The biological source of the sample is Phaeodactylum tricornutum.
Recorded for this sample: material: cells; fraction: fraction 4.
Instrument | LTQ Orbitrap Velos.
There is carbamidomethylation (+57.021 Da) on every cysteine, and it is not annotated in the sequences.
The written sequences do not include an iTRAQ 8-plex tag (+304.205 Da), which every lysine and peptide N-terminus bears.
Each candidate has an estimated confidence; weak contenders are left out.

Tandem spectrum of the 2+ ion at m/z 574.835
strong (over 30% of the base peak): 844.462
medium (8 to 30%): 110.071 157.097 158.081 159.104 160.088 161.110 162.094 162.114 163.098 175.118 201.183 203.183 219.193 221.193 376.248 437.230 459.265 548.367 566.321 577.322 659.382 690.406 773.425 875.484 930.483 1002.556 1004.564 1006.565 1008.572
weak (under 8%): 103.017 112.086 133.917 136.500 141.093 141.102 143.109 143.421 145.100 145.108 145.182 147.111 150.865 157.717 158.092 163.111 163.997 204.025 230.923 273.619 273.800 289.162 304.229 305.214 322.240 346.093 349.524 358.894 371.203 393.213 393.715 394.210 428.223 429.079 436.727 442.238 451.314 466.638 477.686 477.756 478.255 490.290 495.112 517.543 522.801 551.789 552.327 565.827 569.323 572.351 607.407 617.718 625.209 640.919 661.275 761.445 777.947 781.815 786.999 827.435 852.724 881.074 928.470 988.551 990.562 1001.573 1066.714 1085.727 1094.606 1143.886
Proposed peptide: ANSIANVR (near certain)
Modifications: only the fixed ones | Calculated monoisotopic mass: 1147.6616 Da | Explained intensity: 21% | Bond coverage: 7 of 7 | Measured neutral mass: 1147.655 Da
What each peak is:
175.118	y1
459.265	y4
572.351	y5
659.382	y6
773.425	y7
376.248	b1
490.290	b2
577.322	b3
690.406	b4
761.445	b5
875.484	b6
158.092	y1-NH3
371.203	y3-NH3
442.238	y4-NH3
565.827	parent-H2O²⁺
566.321	parent-NH3²⁺
112.086	immonium R-NH3
305.214	tag ion